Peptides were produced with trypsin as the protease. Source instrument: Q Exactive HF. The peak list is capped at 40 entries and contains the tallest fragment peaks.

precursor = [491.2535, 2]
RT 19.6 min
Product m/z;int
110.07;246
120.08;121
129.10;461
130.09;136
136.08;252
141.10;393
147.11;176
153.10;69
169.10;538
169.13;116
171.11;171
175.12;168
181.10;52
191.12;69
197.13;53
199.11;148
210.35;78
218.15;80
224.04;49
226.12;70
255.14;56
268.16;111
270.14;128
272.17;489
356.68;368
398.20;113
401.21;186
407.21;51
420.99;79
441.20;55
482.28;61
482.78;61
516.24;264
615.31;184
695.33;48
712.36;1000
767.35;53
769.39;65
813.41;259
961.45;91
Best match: APTPVDEPR (confidence 0.99)
PTMs: none | Formula: C42H68N12O15 | Theoretical neutral mass: 980.4927 Da | Mass error: -0.3 ppm | Intensity explained: 68% | Bonds covered: 7 of 8 | Observed mass: 980.492 Da | Stretches of unproven order: A1-P2
Peaks accounted for: 141.10 is a2, 169.10 is b2, 169.13 is internal PV-CO, 171.11 is internal PT-CO, 175.12 is y1, 181.10 is internal PT-H2O, 197.13 is internal PV, 199.11 is internal PT, 255.14 is y2-NH3, 270.14 is b3, 272.17 is y2, 356.68 is y6^2, 398.20 is y7-H2O^2, 401.21 is y3, 407.21 is y7^2, 441.20 is internal PVDE, 516.24 is y4, 615.31 is y5, 695.33 is y6-NH3, 712.36 is y6, 813.41 is y7